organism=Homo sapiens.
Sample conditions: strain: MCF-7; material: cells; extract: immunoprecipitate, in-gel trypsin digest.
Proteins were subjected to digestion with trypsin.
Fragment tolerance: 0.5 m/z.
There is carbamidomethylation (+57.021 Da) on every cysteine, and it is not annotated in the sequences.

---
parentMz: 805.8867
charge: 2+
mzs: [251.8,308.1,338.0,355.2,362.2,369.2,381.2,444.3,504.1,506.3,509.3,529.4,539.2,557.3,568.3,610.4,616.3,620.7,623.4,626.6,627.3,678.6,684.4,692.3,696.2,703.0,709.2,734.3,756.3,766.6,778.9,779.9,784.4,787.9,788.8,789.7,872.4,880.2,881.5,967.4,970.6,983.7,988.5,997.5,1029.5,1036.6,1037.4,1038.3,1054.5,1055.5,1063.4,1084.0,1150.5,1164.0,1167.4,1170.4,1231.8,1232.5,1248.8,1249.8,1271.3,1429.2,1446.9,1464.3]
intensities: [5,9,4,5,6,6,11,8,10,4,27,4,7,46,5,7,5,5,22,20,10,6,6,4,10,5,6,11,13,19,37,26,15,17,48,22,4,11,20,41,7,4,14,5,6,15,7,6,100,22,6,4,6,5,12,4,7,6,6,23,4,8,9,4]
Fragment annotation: y3 362.2; y4 509.3; y5 623.4; y8 967.4; y9 1054.5; b4 444.3; b5 557.3; b9 988.5; y9-H2O 1036.6; y10-NH3 1150.5; b5-H2O 539.2; b6-NH3 627.3; b11-NH3 1232.5; a5 529.4; a6 616.3; y9 M+1 1055.5
Call: SDQLLSSNE[Methyl]NFTNK - good
Modifications: methylation on E9; Molecular formula: C67H107N19O27; Monoisotopic mass: 1609.7584 Da; Bonds covered: 6 of 13; Protein match: Thyroid receptor-interacting protein 11 (TRIP11, Q15643); Position in protein: 1420-1433; Precursor neutral mass: 1609.759 Da; Stretches of unproven order: S1-L4, S7-E9, T12-K14